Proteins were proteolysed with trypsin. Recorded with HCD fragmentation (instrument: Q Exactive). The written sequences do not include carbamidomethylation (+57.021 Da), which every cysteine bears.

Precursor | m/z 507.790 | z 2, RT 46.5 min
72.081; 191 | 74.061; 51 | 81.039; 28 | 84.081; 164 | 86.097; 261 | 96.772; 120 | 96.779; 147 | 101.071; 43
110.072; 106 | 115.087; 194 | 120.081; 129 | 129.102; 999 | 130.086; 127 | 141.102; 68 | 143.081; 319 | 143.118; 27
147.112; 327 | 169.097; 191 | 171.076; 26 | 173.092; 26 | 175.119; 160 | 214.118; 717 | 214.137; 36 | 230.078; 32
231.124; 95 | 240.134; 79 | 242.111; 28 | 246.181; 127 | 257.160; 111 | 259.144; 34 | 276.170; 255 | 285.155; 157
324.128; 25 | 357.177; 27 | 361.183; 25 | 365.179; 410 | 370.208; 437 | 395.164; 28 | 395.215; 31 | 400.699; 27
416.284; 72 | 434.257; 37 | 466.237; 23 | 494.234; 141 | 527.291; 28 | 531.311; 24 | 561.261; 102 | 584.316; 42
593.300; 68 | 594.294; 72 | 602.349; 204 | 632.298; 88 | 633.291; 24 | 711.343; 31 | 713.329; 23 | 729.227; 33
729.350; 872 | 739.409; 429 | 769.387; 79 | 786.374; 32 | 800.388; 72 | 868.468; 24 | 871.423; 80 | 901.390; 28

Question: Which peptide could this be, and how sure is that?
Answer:
- FKHADAVVK [99%]

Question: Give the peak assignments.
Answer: 72.08 immonium V, 84.08 immonium K-NH3, 110.07 immonium H, 120.08 immonium F, 129.10 y1-H2O, 130.09 y1-NH3, 147.11 y1, 246.18 y2, 259.14 b2-NH3, 276.17 b2, 324.13 internal HAD, 357.18 internal ADAV, 370.21 y7++, 395.16 internal HADA, 395.22 b3-H2O, 416.28 y4, 434.26 y8++, 531.31 y5, 602.35 y6, 739.41 y7, 769.39 b7, 868.47 b8

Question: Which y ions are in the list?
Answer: y1, y2, y4, y5, y6, y7 and y8.

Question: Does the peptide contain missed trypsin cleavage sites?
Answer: 1, namely after K2.

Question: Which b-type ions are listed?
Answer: b2, b7 and b8.